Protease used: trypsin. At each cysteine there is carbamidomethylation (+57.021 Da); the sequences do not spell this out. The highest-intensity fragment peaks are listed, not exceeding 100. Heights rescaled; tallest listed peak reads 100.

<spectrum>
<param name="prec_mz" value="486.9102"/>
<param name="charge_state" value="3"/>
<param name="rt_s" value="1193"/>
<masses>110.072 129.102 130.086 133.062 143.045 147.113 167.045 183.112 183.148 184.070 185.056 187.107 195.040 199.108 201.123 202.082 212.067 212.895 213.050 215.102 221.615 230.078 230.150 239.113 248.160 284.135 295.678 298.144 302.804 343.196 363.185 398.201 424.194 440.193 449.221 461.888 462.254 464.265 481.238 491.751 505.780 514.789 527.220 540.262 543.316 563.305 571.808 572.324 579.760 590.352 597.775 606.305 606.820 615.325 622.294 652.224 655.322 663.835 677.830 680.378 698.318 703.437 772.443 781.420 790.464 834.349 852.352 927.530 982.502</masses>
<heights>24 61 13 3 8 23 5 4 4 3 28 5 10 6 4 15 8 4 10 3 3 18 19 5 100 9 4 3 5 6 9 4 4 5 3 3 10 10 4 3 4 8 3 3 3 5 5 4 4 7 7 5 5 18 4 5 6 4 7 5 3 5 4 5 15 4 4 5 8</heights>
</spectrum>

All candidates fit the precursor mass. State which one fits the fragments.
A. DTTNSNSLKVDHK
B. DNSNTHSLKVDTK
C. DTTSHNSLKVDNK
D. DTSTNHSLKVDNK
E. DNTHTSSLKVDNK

The answer is B, DNSNTHSLKVDTK.

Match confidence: near certain, 99%
Peak labels: 110.072 [imm(H)], 129.102 [y_1-18], 130.086 [y_1-17], 147.113 [y_1], 183.112 [internal SL-18], 187.107 [internal VD-28], 201.123 [internal SL], 202.082 [a_2], 212.067 [b_2-18], 213.050 [b_2-17], 215.102 [internal VD], 230.078 [b_2], 230.150 [y_2-18], 239.113 [internal TH], 248.160 [y_2], 295.678 [y_5^2], 343.196 [internal KVD], 363.185 [y_3], 462.254 [y_4], 464.265 [y_8^2], 481.238 [precursor-17^3], 505.780 [y_9-18^2], 514.789 [y_9^2], 540.262 [b_10-17^2], 563.305 [y_10-17^2], 571.808 [y_10^2], 590.352 [y_5], 597.775 [b_11-17^2], 606.820 [y_11-17^2], 615.325 [y_11^2], 652.224 [b_6-17], 663.835 [y_12-17^2], 703.437 [y_6], 772.443 [y_7-18], 790.464 [y_7], 852.352 [b_8-17], 927.530 [y_8]